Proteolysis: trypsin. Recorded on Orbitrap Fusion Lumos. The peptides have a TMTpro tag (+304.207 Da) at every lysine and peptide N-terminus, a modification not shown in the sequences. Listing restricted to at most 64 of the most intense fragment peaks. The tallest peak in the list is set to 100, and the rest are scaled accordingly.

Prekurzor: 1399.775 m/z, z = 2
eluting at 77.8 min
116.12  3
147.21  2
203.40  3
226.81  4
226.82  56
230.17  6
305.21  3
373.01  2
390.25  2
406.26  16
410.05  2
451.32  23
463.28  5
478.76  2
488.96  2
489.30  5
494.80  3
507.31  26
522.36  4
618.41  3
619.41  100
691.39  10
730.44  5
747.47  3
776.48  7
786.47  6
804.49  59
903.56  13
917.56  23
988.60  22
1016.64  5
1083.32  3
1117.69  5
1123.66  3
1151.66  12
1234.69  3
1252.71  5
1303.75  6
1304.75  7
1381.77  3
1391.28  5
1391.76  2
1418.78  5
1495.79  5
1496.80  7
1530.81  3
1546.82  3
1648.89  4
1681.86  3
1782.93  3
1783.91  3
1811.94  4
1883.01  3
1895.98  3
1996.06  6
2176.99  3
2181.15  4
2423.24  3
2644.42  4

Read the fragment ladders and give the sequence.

For precursor m/z 1399.775 and charge 2+: neutral mass 2797.535 Da.

The y-ion series, read from the C-terminus, with a start of 19.018 (water plus a proton):
y1 451.32: +432.30 = K(+304.21)
y2 522.36: +71.04 = A
y3 619.41: +97.05 = P
y4 747.47: +128.06 = Q
y(n) 903.56: +156.09 = possibly R, or G + V
y(n) 1016.64: +113.08 = L/I
y(n) 1117.69: +101.05 = T
y(n) 1303.75: +186.06 = possibly W, or A + D, or E + G
y(n) 1418.78: +115.03 = D
y(n) 1546.82: +128.04 = Q
Beyond the last y ion, up to the whole peptide (MH+): 1251.72 = an open gap

The b ions, taken from the N-terminus, build up from a proton (1.007):
b1 406.26: +405.25 = T with the terminal +304.21
b2 507.31: +101.05 = T
b4 691.39: +184.08 = possibly P + S
b5 804.49: +113.10 = L/I
b6 917.56: +113.07 = L/I
b7 988.60: +71.04 = A
b8 1151.66: +163.06 = Y
b9 1252.71: +101.05 = T
b11 1495.79: +243.08 = possibly D + Q, or E + N
b(n) 1681.86: +186.07 = possibly W, or A + D, or E + G
b(n) 1895.98: +214.12 = possibly L/I + T

Putting the steps together: TT{184.08}LLAYTQD{186.07}TL{156.09}QPAK. This is not a full sequence. Read L as L or I.

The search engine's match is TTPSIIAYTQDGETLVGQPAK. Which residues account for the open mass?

The gap of 184.08 is PS, calculated 184.085.
The gap of 186.07 is GE, calculated 186.064.
The gap of 156.09 is VG, calculated 156.090.
Peptide mass: 2797.536 Da (calculated).

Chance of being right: 0.99
Assignments: [(305.21, "intact tag"), (406.26, "b1+"), (451.32, "y1+"), (489.30, "b2-H2O+"), (507.31, "b2+"), (522.36, "y2+"), (619.41, "y3+"), (691.39, "b4+"), (730.44, "y4-NH3+"), (747.47, "y4+"), (776.48, "a5+"), (786.47, "b5-H2O+"), (804.49, "b5+"), (903.56, "y6+"), (917.56, "b6+"), (988.60, "b7+"), (1016.64, "y7+"), (1117.69, "y8+"), (1123.66, "a8+"), (1151.66, "b8+"), (1234.69, "b9-H2O+"), (1252.71, "b9+"), (1303.75, "y10+"), (1304.75, "y10+ M+1"), (1418.78, "y11+"), (1495.79, "b11+"), (1546.82, "y12+"), (1681.86, "b13+"), (1895.98, "b15+")]